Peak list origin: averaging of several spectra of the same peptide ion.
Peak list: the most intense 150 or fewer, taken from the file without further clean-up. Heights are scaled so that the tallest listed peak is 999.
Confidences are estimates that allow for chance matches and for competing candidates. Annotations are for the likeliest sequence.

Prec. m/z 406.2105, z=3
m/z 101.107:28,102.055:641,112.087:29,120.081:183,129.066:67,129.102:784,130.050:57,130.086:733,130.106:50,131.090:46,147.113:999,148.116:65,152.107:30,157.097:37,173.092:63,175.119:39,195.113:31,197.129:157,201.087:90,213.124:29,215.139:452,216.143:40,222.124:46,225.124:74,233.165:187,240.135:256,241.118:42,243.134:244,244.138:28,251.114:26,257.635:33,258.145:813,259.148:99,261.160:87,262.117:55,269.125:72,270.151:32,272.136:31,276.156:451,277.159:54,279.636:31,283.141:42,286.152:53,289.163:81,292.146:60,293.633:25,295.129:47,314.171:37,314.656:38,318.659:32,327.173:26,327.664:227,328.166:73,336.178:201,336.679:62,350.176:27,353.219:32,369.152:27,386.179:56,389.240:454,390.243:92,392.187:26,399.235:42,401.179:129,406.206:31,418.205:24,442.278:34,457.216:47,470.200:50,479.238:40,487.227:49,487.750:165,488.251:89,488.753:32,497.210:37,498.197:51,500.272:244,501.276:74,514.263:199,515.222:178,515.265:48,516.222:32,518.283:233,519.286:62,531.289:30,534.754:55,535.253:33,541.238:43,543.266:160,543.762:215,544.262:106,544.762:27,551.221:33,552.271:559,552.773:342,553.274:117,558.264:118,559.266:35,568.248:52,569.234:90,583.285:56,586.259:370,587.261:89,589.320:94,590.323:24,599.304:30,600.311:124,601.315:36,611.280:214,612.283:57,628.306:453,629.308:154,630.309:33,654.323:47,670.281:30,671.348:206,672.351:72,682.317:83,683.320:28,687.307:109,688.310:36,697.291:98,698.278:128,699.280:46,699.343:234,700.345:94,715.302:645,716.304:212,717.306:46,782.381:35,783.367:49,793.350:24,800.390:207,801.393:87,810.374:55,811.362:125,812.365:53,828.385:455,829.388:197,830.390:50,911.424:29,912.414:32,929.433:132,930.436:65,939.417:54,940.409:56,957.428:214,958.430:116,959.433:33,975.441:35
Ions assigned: y1+ (147.113) | y2+ (276.156) | y3+ (389.240) | y4+ (518.283) | y5+ (589.320) | y8++ (487.750) | y9++ (552.271) | b2+ (243.134) | b3+ (399.235) | b4+ (514.263) | b4++ (257.635) | b5+ (628.306) | b5++ (314.656) | b6+ (699.343) | b6++ (350.176) | b7+ (828.385) | y1-H2O+ (129.102) | y1-NH3+ (130.086) | y2-H2O+ (258.145) | y4-H2O+ (500.272) | y8-NH3++ (479.238) | y9-H2O++ (543.266) | y9-NH3++ (543.762) | b2-H2O+ (225.124) | b5-NH3+ (611.280) | b6-NH3+ (682.317) | b7-H2O+ (810.374) | b7-NH3+ (811.362) | a2+ (215.139) | a5+ (600.311) | a6+ (671.348) | a7+ (800.390) | precursor+++ (406.206) | internal AE-CO (173.092) | internal AE (201.087) | internal RD-CO (244.138) | internal RD (272.136) | internal ER (286.152) | internal AEL (314.171) | internal RDN (386.179) | internal ERD (401.179) | internal RDNA (457.216) | internal ERDN (515.222) | imm K (101.107) | imm E (102.055) | imm R-NH3 (112.087) | y1-H2O+ isotope (130.106) | y1-NH3+ isotope (131.090) | y1+ isotope (148.116) | a2+ isotope (216.143) | y2-H2O+ isotope (259.148) | y2+ isotope (277.159) | y3+ isotope (390.243) | y8++ isotope (488.251) | y8++ 2nd isotope (488.753) | y4-H2O+ isotope (501.276) | b4+ isotope (515.265) | internal ERDN isotope (516.222) | y4+ isotope (519.286) | y9-NH3++ isotope (544.262) | y9-NH3++ 2nd isotope (544.762) | y9++ isotope (552.773) | y9++ 2nd isotope (553.274) | y5+ isotope (590.323) | a5+ isotope (601.315) | b5-NH3+ isotope (612.283) | b5+ isotope (629.308) | b5+ 2nd isotope (630.309) | a6+ isotope (672.351) | b6-NH3+ isotope (683.320) | b6+ isotope (700.345) | a7+ isotope (801.393) | b7-NH3+ isotope (812.365) | b7+ isotope (829.388) | b7+ 2nd isotope (830.390)
Ranking:
- LERDNAELEK	99%
Formula: C50H85N15O20
Theoretical neutral mass: 1215.6095 Da
Share of listed intensity explained: 68%
Bonds covered: 9 of 9
Protein: Keratin, type I cuticular Ha4 (KRT34, O76011)
Residues: 77-86
Protein's organism: Homo sapiens
Order not fixed by the main ion series: none

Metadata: Sample: Homo sapiens. Fragmentation: HCD.